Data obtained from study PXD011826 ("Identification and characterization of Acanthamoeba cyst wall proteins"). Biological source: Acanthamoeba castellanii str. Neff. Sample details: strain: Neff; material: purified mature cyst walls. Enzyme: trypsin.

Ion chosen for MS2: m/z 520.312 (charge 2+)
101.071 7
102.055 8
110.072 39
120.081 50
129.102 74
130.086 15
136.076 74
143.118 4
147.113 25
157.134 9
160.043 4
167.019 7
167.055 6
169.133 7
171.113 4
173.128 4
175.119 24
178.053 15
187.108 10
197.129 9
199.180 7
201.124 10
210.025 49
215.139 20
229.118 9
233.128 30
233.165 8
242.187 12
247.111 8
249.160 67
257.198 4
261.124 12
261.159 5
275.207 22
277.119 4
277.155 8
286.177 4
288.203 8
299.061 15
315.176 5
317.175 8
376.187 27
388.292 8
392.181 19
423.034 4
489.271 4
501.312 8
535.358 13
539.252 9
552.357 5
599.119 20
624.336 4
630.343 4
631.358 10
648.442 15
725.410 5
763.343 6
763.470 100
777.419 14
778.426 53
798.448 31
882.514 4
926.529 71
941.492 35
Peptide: LYDLFIKK 99%
Modifications: none | Calculated mass: 1038.6114 Da | Intensity explained: 55% | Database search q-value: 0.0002 | From protein: Succinate--CoA ligase [ADP-forming] subunit beta, mitochondrial (ACA1_296490, L8HMD9) | Protein positions: 242-249 | Organism: Acanthamoeba castellanii | Measured neutral mass: 1038.609 Da | Order taken from the database: none
Assigned peaks: y6 = 763.470, y1-H2O = 129.102, imm(Y) = 136.076, y7 = 926.529, a2 = 249.160, imm(F) = 120.081, int(DLF) = 376.187, y1 = 147.113, y2 = 275.207, b3 = 392.181, y1-NH3 = 130.086, y5 = 648.442, y4 = 535.358, int(IK) = 242.187, int(DL-CO) = 201.124, int(DL) = 229.118, int(YDLF) = 539.252, y3 = 388.292, int(LF-CO) = 233.165, b2 = 277.155, int(LF) = 261.159, y2-H2O = 257.198, int(DLFI) = 489.271